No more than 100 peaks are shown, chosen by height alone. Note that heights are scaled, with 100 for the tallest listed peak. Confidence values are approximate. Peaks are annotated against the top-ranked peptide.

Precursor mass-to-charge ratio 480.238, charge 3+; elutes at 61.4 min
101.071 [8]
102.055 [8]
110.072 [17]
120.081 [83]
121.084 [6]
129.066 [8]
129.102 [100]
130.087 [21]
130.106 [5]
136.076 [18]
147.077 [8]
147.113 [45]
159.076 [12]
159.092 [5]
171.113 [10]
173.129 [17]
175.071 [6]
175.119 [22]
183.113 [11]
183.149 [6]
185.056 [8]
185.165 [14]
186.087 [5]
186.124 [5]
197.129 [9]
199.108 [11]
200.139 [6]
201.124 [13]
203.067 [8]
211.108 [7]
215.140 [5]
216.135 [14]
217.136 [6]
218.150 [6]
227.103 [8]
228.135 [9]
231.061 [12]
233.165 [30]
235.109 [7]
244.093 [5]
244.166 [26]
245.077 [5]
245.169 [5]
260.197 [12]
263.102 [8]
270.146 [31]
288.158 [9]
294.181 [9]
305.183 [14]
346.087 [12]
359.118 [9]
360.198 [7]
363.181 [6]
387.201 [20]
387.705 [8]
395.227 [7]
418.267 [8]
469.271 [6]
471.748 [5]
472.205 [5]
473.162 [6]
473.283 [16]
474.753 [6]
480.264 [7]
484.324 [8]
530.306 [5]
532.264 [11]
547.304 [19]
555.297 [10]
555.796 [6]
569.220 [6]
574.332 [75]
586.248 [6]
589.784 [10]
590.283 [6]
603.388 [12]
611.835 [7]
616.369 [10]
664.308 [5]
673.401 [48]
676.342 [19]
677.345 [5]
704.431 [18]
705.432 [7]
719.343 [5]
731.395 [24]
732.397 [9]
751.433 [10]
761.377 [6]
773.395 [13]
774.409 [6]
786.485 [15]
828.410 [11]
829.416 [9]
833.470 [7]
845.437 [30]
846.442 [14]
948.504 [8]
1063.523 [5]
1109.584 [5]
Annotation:
  129.10 y1-H2O
  120.08 F immonium
  147.11 y1
  233.17 a2
  130.09 y1-NH3
  704.43 y7
  305.18 y3
  201.12 y2-NH3
  346.09 internal DDD
  603.39 y6
  532.26 y10(2+)
  589.78 y11(2+)
  288.16 y3-NH3
  948.50 y9
  418.27 y4
  102.06 E immonium
  705.43 y7 13C
  833.47 y8
  474.75 y9(2+)
  218.15 y2
  121.08 F immonium 13C
  590.28 y11(2+) 13C
  200.14 y2-H2O
  130.11 y1-H2O 13C
  1063.52 y10
Potential peptides:
1) LFDDDETGKISAK 99%
Modified residues: none
Elemental formula: C62H99N15O24
Calculated monoisotopic mass: 1437.6987 Da
Intensity explained: 35%
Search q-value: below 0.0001
Protein match: EF-hand domain-containing protein (DPMN_105617, A0A9D4K3P9)
Precursor neutral mass: 1437.692 Da
Stretches of unproven order: L1-F2, G8-K9

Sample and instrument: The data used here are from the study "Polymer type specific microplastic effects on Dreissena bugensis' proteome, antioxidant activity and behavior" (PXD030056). The sample originates from Dreissena rostriformis bugensis. The sample: material: digestive gland. Protein cleavage by trypsin. These spectra were measured on Q Exactive HF-X.